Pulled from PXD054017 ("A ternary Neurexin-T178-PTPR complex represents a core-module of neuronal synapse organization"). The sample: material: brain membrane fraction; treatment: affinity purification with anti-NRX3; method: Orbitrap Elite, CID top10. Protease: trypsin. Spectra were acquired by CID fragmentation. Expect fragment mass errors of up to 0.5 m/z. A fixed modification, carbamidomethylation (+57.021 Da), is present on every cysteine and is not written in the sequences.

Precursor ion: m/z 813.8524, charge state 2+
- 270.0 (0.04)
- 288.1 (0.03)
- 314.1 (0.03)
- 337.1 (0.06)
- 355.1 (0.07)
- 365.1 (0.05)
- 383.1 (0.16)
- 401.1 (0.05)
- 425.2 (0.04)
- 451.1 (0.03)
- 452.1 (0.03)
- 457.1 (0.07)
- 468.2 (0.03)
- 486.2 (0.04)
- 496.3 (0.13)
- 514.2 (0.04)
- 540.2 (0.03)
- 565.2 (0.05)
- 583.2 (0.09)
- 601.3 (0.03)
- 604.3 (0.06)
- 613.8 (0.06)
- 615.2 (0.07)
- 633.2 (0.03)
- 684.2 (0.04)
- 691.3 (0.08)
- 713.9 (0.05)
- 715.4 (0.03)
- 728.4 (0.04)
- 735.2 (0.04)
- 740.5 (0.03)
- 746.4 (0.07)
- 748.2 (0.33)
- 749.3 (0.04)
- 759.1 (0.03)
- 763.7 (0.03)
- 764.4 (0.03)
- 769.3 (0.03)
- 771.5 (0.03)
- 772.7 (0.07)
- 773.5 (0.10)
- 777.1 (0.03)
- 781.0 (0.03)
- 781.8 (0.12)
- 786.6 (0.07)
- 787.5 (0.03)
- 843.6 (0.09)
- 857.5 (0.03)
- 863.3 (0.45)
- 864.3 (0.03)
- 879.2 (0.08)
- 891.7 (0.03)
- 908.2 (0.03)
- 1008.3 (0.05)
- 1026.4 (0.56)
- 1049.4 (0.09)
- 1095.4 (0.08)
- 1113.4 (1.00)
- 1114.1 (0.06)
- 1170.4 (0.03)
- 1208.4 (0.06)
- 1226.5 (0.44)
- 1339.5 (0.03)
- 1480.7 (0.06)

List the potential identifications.
EASILSYDGSM[+15.9949]YM[+15.9949]K
Probability correct: 99%
Competing matches: nothing close

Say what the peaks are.
457.1	y(3)
604.3	y(4)
691.3	y(5)
748.2	y(6)
863.3	y(7)
1026.4	y(8)
1113.4	y(9)
1226.5	y(10)
613.8	y(10)^2
1339.5	y(11)
713.9	y(12)^2
288.1	b(3)
401.1	b(4)
514.2	b(5)
601.3	b(6)
764.4	b(7)
1170.4	b(11)
1008.3	y(8)-H2O
1095.4	y(9)-H2O
1208.4	y(10)-H2O
270.0	b(3)-H2O
383.1	b(4)-H2O
496.3	b(5)-H2O
583.2	b(6)-H2O
746.4	b(7)-H2O
486.2	a(5)
864.3	y(7) iso1

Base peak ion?
The m/z 1113.4 peak is y(9), meaning the last 9 residues (SYDGSMYMK), charge 1+.

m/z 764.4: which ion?
mz=764.4; ion=b(7); description=the first 7 residues (EASILSY), charge 1+